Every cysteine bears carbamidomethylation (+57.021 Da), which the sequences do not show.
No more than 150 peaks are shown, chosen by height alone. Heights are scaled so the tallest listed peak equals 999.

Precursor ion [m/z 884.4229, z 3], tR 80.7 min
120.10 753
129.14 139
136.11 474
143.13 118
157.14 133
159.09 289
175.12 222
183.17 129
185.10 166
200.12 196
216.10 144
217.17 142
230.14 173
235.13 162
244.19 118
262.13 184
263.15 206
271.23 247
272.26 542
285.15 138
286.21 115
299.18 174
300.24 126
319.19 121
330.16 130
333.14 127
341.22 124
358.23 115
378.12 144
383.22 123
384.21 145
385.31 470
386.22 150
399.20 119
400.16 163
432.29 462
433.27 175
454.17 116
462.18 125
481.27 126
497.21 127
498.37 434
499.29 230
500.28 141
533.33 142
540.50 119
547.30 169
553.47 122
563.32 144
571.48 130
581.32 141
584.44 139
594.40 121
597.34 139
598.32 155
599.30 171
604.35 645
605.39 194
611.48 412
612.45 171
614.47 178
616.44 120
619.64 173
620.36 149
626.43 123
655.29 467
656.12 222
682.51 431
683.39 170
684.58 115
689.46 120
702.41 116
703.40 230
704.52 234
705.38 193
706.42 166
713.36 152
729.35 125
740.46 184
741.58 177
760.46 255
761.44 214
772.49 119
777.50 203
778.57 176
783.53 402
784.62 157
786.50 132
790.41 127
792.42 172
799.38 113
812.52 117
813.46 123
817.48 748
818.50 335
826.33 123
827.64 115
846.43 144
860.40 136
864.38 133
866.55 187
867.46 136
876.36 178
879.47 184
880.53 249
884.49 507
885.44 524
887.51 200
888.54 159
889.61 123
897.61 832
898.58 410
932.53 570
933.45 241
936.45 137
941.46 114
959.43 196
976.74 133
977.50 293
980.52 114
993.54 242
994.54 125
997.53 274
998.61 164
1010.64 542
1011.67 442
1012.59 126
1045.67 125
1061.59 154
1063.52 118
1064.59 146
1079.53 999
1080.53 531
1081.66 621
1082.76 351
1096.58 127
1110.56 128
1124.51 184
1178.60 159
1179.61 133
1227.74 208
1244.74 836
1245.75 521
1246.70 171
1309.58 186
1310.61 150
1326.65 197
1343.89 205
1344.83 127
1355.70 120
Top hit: AQALDVDGNLVDDFVFDGGVGDLGSR 0.99
PTMs: none; Theoretical neutral mass: 2650.2511 Da; Mass error: -1.6 ppm; Matched intensity: 29%; Bond coverage: 21 of 25; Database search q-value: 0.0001; Source protein: L-2-hydroxyglutarate dehydrogenase, mitochondrial (A0A913Y0A3); Position in protein: 403-428; Species: Exaiptasia diaphana; Observed mass: 2650.247 Da
Explained peaks:
| m/z | ion |
|---|---|
| 120.10 | imm. F |
| 157.14 | y1-H2O |
| 175.12 | y1 |
| 183.17 | b2-NH3 |
| 200.12 | b2 |
| 244.19 | y2-H2O |
| 262.13 | y2 |
| 271.23 | b3 |
| 319.19 | y3 |
| 384.21 | b4 |
| 432.29 | y4 |
| 433.27 | y4 isotope |
| 481.27 | b5-H2O |
| 547.30 | y5 |
| 581.32 | b6-NH3 |
| 598.32 | b6 |
| 604.35 | y6 |
| 605.39 | y6 isotope |
| 703.40 | y7 |
| 713.36 | b7 |
| 760.46 | y8 |
| 817.48 | y9 |
| 818.50 | y9 isotope |
| 932.53 | y10 |
| 933.45 | y10 isotope |
| 941.46 | y18++ |
| 980.52 | b10-NH3 |
| 997.53 | b10 |
| 998.61 | b10 isotope |
| 1061.59 | y11-H2O |
| 1079.53 | y11 |
| 1080.53 | y11 isotope |
| 1096.58 | b11 |
| 1110.56 | b22++ |
| 1178.60 | y12 |
| 1179.61 | y12 isotope |
| 1326.65 | b13 |

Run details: Taxonomy: Exaiptasia diaphana. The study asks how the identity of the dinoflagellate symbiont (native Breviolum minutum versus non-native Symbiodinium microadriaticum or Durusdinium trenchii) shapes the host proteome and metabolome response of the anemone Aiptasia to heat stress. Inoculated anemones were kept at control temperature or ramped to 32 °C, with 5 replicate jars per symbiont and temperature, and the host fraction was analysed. Sample details: material: host tissue fraction (symbionts removed). Digestion: trypsin. Acquired on Orbitrap Fusion Lumos with HCD. The fragment scans are low resolution (about ±0.5 m/z).